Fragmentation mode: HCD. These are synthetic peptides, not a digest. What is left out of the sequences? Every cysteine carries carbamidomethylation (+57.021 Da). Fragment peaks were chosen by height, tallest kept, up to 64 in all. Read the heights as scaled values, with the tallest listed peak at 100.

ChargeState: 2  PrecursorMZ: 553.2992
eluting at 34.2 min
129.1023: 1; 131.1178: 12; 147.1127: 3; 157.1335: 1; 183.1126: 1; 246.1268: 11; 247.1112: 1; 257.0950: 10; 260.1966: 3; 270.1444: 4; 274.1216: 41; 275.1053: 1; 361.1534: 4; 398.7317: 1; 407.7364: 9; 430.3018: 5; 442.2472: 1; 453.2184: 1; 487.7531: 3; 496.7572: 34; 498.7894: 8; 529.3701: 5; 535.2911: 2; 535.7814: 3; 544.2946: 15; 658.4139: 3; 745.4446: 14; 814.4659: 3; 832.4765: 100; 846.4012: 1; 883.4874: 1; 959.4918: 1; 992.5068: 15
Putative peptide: LCSSEVGLLK
Estimated confidence: very high, 99%
Monoisotopic mass: 1104.5849 Da | Precursor mass error: -0.9 ppm | Explained intensity: 85% | Bond coverage: 8 of 9 | Neutral mass: 1104.584 Da
Peak annotations: 147.11 (y(1)), 260.20 (y(2)), 430.30 (y(4)), 529.37 (y(5)), 658.41 (y(6)), 745.44 (y(7)), 832.48 (y(8)), 992.51 (y(9)), 496.76 (y(9)²⁺), 274.12 (b(2)), 361.15 (b(3)), 846.40 (b(8)), 959.49 (b(9)), 129.10 (y(1)-H2O), 814.47 (y(8)-H2O), 407.74 (y(8)-H2O²⁺), 487.75 (y(9)-H2O²⁺), 246.13 (a(2)), 544.29 (parent-H2O²⁺)